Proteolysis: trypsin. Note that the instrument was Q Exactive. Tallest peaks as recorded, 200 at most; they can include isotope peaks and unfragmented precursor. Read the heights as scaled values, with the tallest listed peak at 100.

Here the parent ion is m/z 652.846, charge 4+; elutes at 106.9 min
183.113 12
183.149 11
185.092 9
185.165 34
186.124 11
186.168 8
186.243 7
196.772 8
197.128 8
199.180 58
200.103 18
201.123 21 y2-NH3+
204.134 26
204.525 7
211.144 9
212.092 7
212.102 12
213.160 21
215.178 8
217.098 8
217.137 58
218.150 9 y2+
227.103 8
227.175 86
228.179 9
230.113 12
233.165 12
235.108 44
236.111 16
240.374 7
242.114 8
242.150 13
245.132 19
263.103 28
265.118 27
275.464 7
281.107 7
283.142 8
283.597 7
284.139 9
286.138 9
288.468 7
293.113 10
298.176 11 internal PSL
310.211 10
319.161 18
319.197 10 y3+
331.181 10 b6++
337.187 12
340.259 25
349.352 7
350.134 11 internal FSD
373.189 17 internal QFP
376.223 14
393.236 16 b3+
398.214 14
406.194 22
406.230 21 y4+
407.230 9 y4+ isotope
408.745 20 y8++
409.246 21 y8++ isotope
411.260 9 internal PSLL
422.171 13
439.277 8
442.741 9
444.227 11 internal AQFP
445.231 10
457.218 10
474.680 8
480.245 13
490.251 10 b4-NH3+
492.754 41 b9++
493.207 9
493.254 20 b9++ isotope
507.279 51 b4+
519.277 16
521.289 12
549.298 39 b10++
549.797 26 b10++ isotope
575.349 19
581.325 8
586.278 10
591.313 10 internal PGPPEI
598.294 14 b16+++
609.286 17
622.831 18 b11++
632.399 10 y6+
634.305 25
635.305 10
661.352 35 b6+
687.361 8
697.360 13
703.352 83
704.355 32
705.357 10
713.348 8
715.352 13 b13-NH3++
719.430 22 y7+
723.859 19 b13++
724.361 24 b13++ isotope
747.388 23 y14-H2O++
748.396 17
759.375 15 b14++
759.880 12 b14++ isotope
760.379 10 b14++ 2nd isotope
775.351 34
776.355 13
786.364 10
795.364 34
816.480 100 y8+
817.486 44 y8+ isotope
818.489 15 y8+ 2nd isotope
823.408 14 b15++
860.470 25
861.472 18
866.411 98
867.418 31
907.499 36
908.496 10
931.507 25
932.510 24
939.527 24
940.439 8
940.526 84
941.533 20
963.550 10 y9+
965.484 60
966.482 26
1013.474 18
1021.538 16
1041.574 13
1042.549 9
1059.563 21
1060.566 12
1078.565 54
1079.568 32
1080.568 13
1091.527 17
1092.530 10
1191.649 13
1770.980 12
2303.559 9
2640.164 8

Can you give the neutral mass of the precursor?
Using (m/z − 1.00728) × 4, the mass is 2607.355 Da.

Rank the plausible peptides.
RVHNPGPPEIFSDAQFPSLLSTAK 99%

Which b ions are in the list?
b3, b4, b6, b9, b10, b11, b13, b14, b15 and b16.

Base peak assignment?
m/z 816.480 represents y8+, namely the last 8 residues (PSLLSTAK), charge 1+.

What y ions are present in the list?
y2, y3, y4, y6, y7, y8 and y9.

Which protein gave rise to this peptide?
CDV3 homolog (CDV3, E6ZJ81), residues 160 to 183.